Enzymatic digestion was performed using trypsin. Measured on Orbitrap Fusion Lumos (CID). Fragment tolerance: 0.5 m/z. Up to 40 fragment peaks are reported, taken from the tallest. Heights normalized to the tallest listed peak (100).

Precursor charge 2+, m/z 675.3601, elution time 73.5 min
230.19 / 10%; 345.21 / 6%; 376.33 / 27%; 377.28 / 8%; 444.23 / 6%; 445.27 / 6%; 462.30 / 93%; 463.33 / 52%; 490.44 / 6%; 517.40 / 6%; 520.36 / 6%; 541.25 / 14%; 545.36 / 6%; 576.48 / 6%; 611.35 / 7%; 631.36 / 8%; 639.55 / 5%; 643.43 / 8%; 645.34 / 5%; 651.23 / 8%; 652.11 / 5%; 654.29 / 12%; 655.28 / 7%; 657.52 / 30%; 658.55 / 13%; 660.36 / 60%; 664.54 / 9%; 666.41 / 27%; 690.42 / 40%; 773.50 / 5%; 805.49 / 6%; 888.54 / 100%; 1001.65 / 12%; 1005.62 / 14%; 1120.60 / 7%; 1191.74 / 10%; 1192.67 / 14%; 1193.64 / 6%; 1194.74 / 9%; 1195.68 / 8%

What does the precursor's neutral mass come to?
1348.706 Da [(m/z − 1.00728) × 2].

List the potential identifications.
[TMT6plex]-DSIDIDISSR
Reliability: almost certain, 99%

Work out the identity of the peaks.
b1	345.21
y4-H2O	444.23
y4	462.30
a3	517.40
b3	545.36
b4	660.36
precursor-H2O^2	666.41
y6	690.42
b5	773.50
y7	805.49
b6	888.54
b7	1001.65
y9	1005.62

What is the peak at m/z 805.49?
Ion y7 is the peak at m/z 805.49: the last 7 residues (DIDISSR), charge 1+.

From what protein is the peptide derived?
Histone-lysine N-methyltransferase KMT5B (KMT5B, Q4FZB7), residues 865 to 874.

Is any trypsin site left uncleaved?
None.